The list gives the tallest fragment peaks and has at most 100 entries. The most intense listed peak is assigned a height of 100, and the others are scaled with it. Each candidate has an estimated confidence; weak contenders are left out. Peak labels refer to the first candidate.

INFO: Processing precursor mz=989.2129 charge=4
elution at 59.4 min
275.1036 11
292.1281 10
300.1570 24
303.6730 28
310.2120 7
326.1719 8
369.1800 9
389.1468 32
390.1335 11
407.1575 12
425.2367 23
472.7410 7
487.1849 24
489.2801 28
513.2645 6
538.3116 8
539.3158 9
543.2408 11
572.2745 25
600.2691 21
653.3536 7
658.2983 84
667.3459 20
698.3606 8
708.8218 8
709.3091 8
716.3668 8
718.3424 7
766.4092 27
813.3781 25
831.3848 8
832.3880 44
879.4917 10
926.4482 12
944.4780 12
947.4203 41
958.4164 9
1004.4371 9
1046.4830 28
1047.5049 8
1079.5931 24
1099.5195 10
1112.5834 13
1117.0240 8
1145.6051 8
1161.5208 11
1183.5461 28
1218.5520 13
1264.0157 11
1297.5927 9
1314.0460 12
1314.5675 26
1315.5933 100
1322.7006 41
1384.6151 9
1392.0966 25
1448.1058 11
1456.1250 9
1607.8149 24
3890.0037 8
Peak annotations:
489.2801 y4
718.3424 y6 +ND
832.3880 y7 +N
947.4203 y8 +D
1046.4830 y9 +V
1161.5208 y10 +D
1218.5520 y11 +G
1315.5933 y12 +P
658.2983 y12²⁺
708.8218 y13²⁺ +T
1314.0460 y24²⁺
1392.0966 y26²⁺ +GV
1456.1250 y27²⁺ +Q
292.1281 b2 +QY
407.1575 b3 +D
716.3668 b6 +PIV
831.3848 b7 +D
944.4780 b8 +L
1297.5927 y12-H2O
1004.4371 y19-NH3²⁺
275.1036 b2-NH3
389.1468 b3-H2O
390.1335 b3-NH3
487.1849 b4-NH3
600.2691 b5-NH3
698.3606 b6-H2O
813.3781 b7-H2O
926.4482 b8-H2O
310.2120 internal PIV
326.1719 internal DPI
369.1800 internal PGDV
425.2367 internal DPIV
Hits:
1. QYDPIVDLVQGVTADNYFGSVFATPGDVDNNDNSLR plus a potassium ion in place of a proton (+37.956 Da), site not determined (prob. 40%)

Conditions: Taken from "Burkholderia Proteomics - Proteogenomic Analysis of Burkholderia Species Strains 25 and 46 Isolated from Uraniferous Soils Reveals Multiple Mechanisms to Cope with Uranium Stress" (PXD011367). Origin (species): Burkholderia sp. H5.7(2011). Two Burkholderia strains isolated from uranium-contaminated soil were grown in microcosms with or without uranyl nitrate to study how they cope with uranium stress. Cell proteomes from treated and untreated cultures at day 1, the time of maximum uranium depletion, were compared by label-free shotgun proteomics alongside genome sequencing. Sample details: strain: SRS-46; genome: SAMN08567954; material: cells; treatment: uranyl nitrate; dose: 1000 µM uranium; time: 1 day; medium: 4 M medium with 0.04% yeast extract. Cleavage enzyme: trypsin. MS/MS acquired on Q Exactive.